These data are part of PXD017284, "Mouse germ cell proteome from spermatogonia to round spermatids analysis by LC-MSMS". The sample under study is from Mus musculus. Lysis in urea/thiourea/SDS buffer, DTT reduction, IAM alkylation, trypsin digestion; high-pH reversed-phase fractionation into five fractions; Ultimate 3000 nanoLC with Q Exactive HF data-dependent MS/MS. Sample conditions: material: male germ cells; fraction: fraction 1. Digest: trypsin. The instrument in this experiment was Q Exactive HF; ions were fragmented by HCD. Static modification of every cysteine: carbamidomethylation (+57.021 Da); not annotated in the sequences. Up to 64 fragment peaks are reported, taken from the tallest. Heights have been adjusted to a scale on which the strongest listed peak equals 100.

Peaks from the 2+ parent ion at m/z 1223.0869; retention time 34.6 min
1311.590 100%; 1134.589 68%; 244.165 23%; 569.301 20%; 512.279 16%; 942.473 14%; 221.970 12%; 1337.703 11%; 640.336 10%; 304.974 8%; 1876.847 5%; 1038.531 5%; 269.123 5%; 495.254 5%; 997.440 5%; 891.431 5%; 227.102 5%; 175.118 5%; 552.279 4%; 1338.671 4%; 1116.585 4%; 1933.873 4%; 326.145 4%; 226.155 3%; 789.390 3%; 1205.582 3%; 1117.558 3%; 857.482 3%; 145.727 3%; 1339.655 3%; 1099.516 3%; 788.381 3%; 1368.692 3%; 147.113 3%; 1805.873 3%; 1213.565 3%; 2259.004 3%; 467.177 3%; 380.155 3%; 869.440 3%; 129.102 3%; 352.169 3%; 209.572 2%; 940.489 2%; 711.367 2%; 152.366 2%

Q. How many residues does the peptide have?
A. It has 25 residues.

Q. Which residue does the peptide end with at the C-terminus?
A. Lysine (K)

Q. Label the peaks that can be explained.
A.
mz,ion
147.113,y1
244.165,y2
512.279,y5
569.301,y6
640.336,y7
711.367,y8
869.440,y10
940.489,y11
1134.589,y13
1038.531,y22²⁺
467.177,b4
1099.516,b10
1311.590,b12
1805.873,b18
1876.847,b19
1933.873,b20
129.102,y1-H2O
226.155,y2-H2O
495.254,y5-NH3
552.279,y6-NH3
1116.585,y13-H2O
1117.558,y13-NH3
227.102,int. EP
269.123,int. PGN
326.145,int. GPGN

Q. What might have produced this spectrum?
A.
#1 [Gln->pyro-Glu]-QEEPPPGPQRPDPPASAAAGPGNPK: confident

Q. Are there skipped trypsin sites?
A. None were missed.